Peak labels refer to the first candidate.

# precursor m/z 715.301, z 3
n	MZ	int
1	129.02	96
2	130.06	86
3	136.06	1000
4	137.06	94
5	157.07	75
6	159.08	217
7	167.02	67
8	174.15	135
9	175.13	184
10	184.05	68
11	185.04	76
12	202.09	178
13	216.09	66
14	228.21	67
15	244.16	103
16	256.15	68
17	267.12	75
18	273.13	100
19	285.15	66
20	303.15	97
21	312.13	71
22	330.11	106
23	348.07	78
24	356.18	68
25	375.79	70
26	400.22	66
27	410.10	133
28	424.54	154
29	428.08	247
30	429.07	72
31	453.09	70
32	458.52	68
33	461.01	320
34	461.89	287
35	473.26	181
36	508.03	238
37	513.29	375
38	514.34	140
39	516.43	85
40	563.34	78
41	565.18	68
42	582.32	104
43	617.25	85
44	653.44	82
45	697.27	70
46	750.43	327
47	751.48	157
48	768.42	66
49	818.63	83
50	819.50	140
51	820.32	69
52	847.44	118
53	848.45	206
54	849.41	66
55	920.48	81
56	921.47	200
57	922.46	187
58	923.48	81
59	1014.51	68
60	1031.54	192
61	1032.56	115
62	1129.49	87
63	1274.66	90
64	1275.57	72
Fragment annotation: 175.13 (y(1) +R); 303.15 (y(2) +Q); 513.29 (y(4) +PL); 848.45 (y(7) +PAS[Phospho]); 473.26 (y(8)²⁺ +P); 202.09 (b(2) +NS); 273.13 (b(3) +A); 330.11 (b(4) +G); 697.27 (b(14)²⁺); 921.47 (b(18)²⁺); 157.07 (y(1)-H2O); 285.15 (y(2)-H2O); 582.32 (y(5)-H3PO4); 653.44 (y(6)-H3PO4); 750.43 (y(7)-H3PO4); 375.79 (y(7)-H3PO4²⁺); 847.44 (y(8)-H3PO4); 1014.51 (y(9)-H3PO4); 1129.49 (y(10)-H3PO4); 565.18 (y(10)-H3PO4²⁺); 184.05 (b(2)-H2O); 185.04 (b(2)-NH3); 256.15 (b(3)-NH3); 312.13 (b(4)-H2O); 174.15 (a(2)); 424.54 (y(8)-H3PO4²⁺ or y(7)²⁺); 508.03 (b(11)-H2O²⁺ or y(9)-H3PO4²⁺); 159.08 (imm. W); 514.34 (y(4) M+1); 849.41 (y(7) M+1)
ID: NSAGGTSVGWDS[Phospho]PPAS[Phospho]PLQR 95%
Modified residues: phosphorylation on S12 and phosphorylation on S16
Elemental formula: C84H132N26O36P2
Theoretical neutral mass: 2142.8773 Da
Organism: Mus musculus
Observed mass: 2142.881 Da
Order not fixed by the main ion series: N1-S2, G5-S12, A15-S16, P17-L18

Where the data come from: The origin of the sample is Mus musculus. Mass spectrometer: Orbitrap Fusion Lumos. Expect fragment mass errors of up to 0.5 m/z.